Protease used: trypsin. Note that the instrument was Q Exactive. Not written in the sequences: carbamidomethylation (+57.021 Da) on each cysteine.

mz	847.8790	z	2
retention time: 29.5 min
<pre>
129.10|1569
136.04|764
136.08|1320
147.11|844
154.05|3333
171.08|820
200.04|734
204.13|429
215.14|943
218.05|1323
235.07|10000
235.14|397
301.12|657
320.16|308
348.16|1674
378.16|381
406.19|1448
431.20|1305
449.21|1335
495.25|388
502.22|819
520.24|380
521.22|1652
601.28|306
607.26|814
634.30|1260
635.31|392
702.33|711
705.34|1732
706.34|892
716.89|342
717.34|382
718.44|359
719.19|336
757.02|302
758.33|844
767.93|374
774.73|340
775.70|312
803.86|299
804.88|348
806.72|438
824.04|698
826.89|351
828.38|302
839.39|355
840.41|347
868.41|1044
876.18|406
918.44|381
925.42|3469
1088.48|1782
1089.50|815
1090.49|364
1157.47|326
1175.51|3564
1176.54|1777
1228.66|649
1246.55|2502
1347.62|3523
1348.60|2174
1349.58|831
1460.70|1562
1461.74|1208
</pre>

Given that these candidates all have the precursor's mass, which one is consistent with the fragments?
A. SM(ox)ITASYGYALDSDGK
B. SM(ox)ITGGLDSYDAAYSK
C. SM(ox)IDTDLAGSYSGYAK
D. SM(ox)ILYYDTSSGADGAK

Answer: A
b and y ions matched to peaks: 18 for A, 7 for B, 5 for C and 6 for D.

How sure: very high
Fragment assignments: [(235.07, "b2"), (1175.51, "y11"), (1347.62, "y13"), (925.42, "y9"), (1246.55, "y12"), (1088.48, "y10"), (705.34, "y7"), (348.16, "b3"), (521.22, "y5"), (129.10, "y1-H2O"), (1460.70, "y14"), (406.19, "y4"), (449.21, "b4"), (136.08, "imm. Y"), (431.20, "b4-H2O"), (634.30, "y6"), (868.41, "y8"), (215.14, "int(IT)"), (706.34, "b7-CH4SO"), (147.11, "y1"), (171.08, "b2-CH4SO"), (502.22, "b5-H2O"), (607.26, "b6"), (204.13, "y2"), (520.24, "b5"), (320.16, "a3")]